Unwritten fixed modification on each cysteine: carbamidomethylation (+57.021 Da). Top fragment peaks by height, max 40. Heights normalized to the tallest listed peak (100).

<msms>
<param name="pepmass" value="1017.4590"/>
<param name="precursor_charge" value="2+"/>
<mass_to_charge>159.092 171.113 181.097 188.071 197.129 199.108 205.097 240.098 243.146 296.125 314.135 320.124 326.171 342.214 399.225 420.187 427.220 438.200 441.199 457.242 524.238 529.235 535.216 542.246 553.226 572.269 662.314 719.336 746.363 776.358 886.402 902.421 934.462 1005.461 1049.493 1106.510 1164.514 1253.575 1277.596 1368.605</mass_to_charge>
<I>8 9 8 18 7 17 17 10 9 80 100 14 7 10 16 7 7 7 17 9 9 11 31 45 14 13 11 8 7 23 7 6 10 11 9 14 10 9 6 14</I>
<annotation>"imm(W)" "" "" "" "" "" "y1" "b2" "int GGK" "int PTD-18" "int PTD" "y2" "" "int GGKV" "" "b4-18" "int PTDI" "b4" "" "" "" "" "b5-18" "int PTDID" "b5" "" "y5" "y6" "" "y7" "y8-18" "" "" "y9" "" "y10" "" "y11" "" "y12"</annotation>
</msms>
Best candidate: (pyro)-QQPTDIDFTTQGGKVDDW
ID confidence: 99%
Other candidates: nothing close
PTMs: cyclisation to pyroglutamate on the N-terminus
Share of listed intensity explained: 71%
Cleavages seen: 12 of 17
Taxon: Caenorhabditis elegans
Measured neutral mass: 2032.903 Da
Residues whose order the peaks leave open: Q1-Q2, P3-T4, T10-Q11, K14-D16

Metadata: This sample is of Caenorhabditis elegans origin. The study asks whether the disordered C-terminal domain of the synaptonemal complex protein SYP-4 carries phosphorylation sites that regulate meiotic crossovers in C. elegans. HA-tagged SYP-4 was immunoprecipitated from meiotic nuclei of synchronised young adults (three biological replicates; two trypsin-digested, one chymotrypsin-digested) and analysed for phosphosites. There are no treatment or genotype comparisons. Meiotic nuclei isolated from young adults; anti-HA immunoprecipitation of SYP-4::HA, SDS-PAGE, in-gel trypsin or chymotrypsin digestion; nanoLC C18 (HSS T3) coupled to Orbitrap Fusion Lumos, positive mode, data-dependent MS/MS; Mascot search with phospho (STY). Digestion was done with chymotrypsin.